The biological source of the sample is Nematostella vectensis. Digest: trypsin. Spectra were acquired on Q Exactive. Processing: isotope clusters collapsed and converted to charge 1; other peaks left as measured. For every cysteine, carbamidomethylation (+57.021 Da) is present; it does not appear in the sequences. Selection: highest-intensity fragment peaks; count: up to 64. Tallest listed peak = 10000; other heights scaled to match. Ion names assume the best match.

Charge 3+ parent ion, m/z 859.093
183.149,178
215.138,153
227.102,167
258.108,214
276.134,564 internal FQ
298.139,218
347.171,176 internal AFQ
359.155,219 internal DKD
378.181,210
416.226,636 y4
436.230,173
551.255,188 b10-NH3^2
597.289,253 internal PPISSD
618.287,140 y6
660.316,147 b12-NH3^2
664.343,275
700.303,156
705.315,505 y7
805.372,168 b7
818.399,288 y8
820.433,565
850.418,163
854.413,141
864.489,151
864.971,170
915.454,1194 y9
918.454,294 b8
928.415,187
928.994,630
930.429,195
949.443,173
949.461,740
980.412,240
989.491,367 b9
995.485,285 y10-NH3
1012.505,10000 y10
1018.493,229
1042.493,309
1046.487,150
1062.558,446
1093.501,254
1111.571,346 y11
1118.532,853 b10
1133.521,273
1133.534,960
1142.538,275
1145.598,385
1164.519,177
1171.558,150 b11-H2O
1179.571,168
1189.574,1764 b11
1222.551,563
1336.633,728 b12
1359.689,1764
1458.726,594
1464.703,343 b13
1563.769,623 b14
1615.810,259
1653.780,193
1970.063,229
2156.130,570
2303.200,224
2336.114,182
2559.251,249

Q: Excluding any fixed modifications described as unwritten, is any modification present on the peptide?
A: No, none.

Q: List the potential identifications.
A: FGIEDKDLAEAFQVPPISSDSPGR - very strong

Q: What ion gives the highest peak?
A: m/z 1012.505 corresponds to y10, i.e. the last 10 residues (PPISSDSPGR), charge 1+.